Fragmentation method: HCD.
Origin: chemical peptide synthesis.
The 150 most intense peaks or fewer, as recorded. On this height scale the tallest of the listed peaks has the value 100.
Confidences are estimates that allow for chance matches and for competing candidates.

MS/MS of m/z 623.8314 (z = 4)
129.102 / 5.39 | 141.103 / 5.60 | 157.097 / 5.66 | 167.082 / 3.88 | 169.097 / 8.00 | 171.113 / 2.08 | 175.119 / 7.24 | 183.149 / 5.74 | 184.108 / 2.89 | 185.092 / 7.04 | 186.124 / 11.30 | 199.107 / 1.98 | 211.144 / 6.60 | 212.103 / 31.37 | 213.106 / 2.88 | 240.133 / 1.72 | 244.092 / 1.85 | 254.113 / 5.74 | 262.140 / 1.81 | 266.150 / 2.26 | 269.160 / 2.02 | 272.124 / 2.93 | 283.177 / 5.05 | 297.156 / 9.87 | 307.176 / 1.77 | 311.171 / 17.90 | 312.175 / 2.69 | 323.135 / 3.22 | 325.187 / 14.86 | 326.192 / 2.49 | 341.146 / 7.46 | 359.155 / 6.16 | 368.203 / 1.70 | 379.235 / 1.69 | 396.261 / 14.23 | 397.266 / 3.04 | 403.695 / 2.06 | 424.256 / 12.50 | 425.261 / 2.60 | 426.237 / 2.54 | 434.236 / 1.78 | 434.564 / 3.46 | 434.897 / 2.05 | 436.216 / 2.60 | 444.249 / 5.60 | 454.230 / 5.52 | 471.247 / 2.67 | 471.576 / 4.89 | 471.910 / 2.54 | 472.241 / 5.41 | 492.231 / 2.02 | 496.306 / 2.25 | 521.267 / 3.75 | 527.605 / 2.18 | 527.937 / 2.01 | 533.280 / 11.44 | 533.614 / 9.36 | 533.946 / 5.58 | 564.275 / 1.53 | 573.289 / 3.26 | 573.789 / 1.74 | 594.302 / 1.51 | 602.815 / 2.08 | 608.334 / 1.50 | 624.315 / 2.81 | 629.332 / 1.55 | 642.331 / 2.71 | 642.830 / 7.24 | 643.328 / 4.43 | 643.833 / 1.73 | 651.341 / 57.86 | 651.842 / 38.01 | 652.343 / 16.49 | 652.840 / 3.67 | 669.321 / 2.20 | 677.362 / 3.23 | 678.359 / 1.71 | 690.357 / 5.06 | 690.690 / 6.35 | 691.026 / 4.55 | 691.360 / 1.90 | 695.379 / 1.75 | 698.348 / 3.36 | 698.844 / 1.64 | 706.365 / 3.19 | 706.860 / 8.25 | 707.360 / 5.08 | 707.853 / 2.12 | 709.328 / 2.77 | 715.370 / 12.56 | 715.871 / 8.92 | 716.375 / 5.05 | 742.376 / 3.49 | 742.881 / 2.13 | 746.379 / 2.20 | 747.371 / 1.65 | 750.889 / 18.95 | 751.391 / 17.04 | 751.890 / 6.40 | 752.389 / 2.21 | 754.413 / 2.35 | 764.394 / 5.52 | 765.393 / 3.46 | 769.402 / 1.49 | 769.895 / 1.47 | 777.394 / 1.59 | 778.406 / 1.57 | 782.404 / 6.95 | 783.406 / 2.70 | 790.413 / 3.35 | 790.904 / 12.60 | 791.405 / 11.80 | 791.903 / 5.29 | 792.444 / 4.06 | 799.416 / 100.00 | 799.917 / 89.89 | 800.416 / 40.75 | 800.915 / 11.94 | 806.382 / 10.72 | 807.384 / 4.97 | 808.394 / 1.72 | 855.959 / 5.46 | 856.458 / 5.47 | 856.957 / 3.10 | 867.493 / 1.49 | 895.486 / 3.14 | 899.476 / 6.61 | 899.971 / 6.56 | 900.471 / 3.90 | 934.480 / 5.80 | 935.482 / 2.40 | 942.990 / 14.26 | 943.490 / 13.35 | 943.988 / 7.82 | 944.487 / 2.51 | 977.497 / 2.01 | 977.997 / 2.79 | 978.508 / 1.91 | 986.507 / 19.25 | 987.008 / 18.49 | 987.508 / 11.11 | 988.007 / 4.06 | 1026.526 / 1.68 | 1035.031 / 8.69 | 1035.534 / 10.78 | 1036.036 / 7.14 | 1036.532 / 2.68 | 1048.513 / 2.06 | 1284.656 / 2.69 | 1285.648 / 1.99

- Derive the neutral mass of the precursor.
  2491.296 Da, obtained as 4 × (m/z − 1.00728).

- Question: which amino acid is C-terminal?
  It is arginine (R).

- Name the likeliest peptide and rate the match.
  LPNVPSSSLPAQPNRKPGMSSTAR
Probability correct: 99%

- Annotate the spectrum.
  175.119 (y1) | 434.236 (y4) | 521.267 (y5) | 709.328 (y7) | 806.382 (y8) | 403.695 (y8²⁺) | 934.480 (y9) | 602.815 (y11²⁺) | 651.341 (y12²⁺) | 434.564 (y12³⁺) | 715.370 (y13²⁺) | 750.889 (y14²⁺) | 799.416 (y15²⁺) | 533.280 (y15³⁺) | 855.959 (y16²⁺) | 899.476 (y17²⁺) | 942.990 (y18²⁺) | 1035.031 (y20²⁺) | 690.357 (y20³⁺) | 211.144 (b2) | 325.187 (b3) | 424.256 (b4) | 695.379 (b7) | 782.404 (b8) | 895.486 (b9) | 594.302 (y11-NH3²⁺) | 1284.656 (y12-NH3) | 642.331 (y12-H2O²⁺) | 642.830 (y12-NH3²⁺) | 706.365 (y13-H2O²⁺) | 706.860 (y13-NH3²⁺) | 742.376 (y14-NH3²⁺) | 790.413 (y15-H2O²⁺) | 790.904 (y15-NH3²⁺) | 977.497 (y19-H2O²⁺) | 1026.526 (y20-NH3²⁺) | 307.176 (b3-H2O) | 677.362 (b7-H2O) | 764.394 (b8-H2O) | 183.149 (a2) | 396.261 (a4) | 754.413 (a8) | 867.493 (a9) | 141.103 (internal PA-CO) | 157.097 (internal PS-CO) | 167.082 (internal PS-H2O) | 169.097 (internal PA) | 184.108 (internal PN-CO) | 185.092 (internal PS) | 212.103 (internal PN) | 254.113 (internal PSS-H2O) | 272.124 (internal PSS) | 283.177 (internal KPG) | 297.156 (internal PAQ) | 311.171 (internal PNV) | 359.155 (internal PSSS) | 368.203 (internal PNR) | 472.241 (internal PSSSL) | 213.106 (internal PN+i) | 312.175 (internal PNV+i) | 326.192 (b3+i) | 397.266 (a4+i) | 425.261 (b4+i) | 434.897 (y12³⁺+i) | 533.614 (y15³⁺+i) | 533.946 (y15³⁺+2i) | 643.328 (y12-NH3²⁺+i) | 643.833 (y12-NH3²⁺+2i) | 651.842 (y12²⁺+i) | 652.343 (y12²⁺+2i) | 652.840 (y12²⁺+3i) | 690.690 (y20³⁺+i) | 691.026 (y20³⁺+2i) | 691.360 (y20³⁺+3i) | 707.360 (y13-NH3²⁺+i) | 715.871 (y13²⁺+i) | 716.375 (y13²⁺+2i) | 742.881 (y14-NH3²⁺+i) | 751.391 (y14²⁺+i) | 751.890 (y14²⁺+2i) | 752.389 (y14²⁺+3i) | 765.393 (b8-H2O+i) | 783.406 (b8+i) | 791.405 (y15-NH3²⁺+i) | 791.903 (y15-NH3²⁺+2i) | 799.917 (y15²⁺+i) | 800.416 (y15²⁺+2i) | 800.915 (y15²⁺+3i) | 807.384 (y8+i) | 808.394 (y8+2i) | 856.458 (y16²⁺+i) | 856.957 (y16²⁺+2i) | 899.971 (y17²⁺+i) | 900.471 (y17²⁺+2i) | 935.482 (y9+i) | 943.490 (y18²⁺+i) | 943.988 (y18²⁺+2i) | 944.487 (y18²⁺+3i) | 977.997 (y19-H2O²⁺+i) | 1035.534 (y20²⁺+i) | 1036.036 (y20²⁺+2i) | 1036.532 (y20²⁺+3i) | 1285.648 (y12-NH3+i)

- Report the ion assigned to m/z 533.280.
  Ion y15³⁺ is the peak at m/z 533.280: the last 15 residues (PAQPNRKPGMSSTAR), charge 3+.